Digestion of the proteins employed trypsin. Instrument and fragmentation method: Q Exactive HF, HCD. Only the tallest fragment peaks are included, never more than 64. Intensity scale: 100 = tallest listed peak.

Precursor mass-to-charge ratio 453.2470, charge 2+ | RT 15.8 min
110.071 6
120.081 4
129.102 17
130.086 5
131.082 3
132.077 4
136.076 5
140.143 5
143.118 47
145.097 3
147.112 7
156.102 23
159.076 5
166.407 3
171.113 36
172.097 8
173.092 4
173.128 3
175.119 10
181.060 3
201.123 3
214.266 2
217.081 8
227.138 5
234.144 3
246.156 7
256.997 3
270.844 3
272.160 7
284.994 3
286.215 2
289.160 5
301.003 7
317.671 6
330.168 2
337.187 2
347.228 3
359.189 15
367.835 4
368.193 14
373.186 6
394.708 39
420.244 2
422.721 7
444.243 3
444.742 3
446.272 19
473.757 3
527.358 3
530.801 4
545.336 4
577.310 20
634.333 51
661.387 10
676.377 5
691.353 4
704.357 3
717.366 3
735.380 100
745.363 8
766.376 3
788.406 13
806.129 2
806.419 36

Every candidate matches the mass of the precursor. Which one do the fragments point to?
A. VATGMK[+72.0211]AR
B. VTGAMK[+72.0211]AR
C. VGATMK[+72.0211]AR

A, namely VATGMK[+72.0211]AR.

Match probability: 0.90
What each peak is:
ion	m/z
y6	735.380
y5	634.333
a2	143.118
y7-18^2	394.708
b2	171.113
y7	806.419
y4	577.310
y3	446.272
y6-18^2	359.189
y6^2	368.193
y7-18	788.406
y1	175.119
y2	246.156
b3	272.160
y5^2	317.671
y4^2	289.160
int TG	159.076
int AT	173.092
parent-18^2 M+1	444.742
parent-18^2	444.243
int TG-28	131.082
int AT-28	145.097
y6-18	717.366